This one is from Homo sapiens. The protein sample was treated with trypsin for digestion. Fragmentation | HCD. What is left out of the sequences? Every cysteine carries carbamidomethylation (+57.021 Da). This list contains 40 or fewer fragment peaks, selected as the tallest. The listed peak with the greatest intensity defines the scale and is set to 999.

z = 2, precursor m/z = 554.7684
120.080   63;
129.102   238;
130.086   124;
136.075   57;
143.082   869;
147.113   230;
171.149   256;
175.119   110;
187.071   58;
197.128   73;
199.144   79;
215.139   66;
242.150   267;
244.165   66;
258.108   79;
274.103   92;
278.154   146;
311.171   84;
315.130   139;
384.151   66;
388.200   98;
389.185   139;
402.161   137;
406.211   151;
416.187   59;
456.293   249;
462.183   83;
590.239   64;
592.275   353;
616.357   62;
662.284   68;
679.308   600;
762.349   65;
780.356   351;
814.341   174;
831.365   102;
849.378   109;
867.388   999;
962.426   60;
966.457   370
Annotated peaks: 147.113 [y1]; 278.154 [y2]; 406.211 [y3]; 592.275 [y5]; 679.308 [y6]; 780.356 [y7]; 867.388 [y8]; 966.457 [y9]; 143.082 [b1]; 242.150 [b2]; 962.426 [b9]; 129.102 [y1-H2O]; 130.086 [y1-NH3]; 388.200 [y3-H2O]; 389.185 [y3-NH3]; 662.284 [y6-NH3]; 762.349 [y7-H2O]; 849.378 [y8-H2O]; 311.171 [b3-H2O]; 187.071 [int GE]; 258.108 [int EQ]; 274.103 [int SGE]; 315.130 [int GEQ]; 402.161 [int SGEQ]
Candidate: [Carbamyl]-VVSTSGEQMK - near certain, 99%
Chemical formula: C44H77N13O18S
Mass error: -0.7 ppm
Share of listed intensity explained: 78%
Backbone bonds with an ion: 8 of 9
Source protein: DNA-binding protein Ikaros (IKZF1, Q13422)
Protein positions: 451-460
Observed mass: 1107.522 Da
Stretches of unproven order: G6-E7